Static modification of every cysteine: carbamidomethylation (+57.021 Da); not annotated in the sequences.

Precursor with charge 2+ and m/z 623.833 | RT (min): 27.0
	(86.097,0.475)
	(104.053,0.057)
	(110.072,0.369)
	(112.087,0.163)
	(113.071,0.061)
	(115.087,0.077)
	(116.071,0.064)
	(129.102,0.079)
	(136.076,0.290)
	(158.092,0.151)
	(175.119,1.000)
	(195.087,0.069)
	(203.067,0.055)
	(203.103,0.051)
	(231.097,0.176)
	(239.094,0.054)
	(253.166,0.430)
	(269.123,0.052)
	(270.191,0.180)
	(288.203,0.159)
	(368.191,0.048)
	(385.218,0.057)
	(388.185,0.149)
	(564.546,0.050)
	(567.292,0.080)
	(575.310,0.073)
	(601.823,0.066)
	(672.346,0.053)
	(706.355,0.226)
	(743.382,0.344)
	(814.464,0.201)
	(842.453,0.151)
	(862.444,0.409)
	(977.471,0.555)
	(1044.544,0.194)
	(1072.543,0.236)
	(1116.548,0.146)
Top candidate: IRDGVMAVSE(me)R, 0.90
Chemical formula: C51H91N17O17S
Theoretical neutral mass: 1245.6500 Da
Matched intensity: 80%
Backbone bonds with an ion: 8 of 10
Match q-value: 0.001
Protein: Aminopeptidase N (SAMN04488557_4191, A0A1I7NX12)
Precursor neutral mass: 1245.651 Da
Identified fragments: 86.097: immonium L/I, 104.053: immonium M, 112.087: immonium R-NH3, 158.092: y1-NH3, 175.119: y1, 203.103: int. SE(me)-CO, 231.097: int. SE(me), 253.166: b2-NH3, 270.191: b2, 368.191: b3-NH3, 385.218: b3, 388.185: y3-NH3, 567.292: y10++, 575.310: y5, 672.346: b6, 706.355: y6, 743.382: b7, 814.464: a8, 842.453: b8, 862.444: y8, 977.471: y9, 1044.544: a10, 1072.543: b10, 1116.548: y10-NH3

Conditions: The sample was prepared from Hyphomicrobium sp. MC8b. Conditions of this sample: strain: MC8b; material: cells; medium: mineral minimal medium; time: exponential phase; genome: PRJEB40967. Enzymatic digestion was performed using trypsin. Run on Q Exactive HF.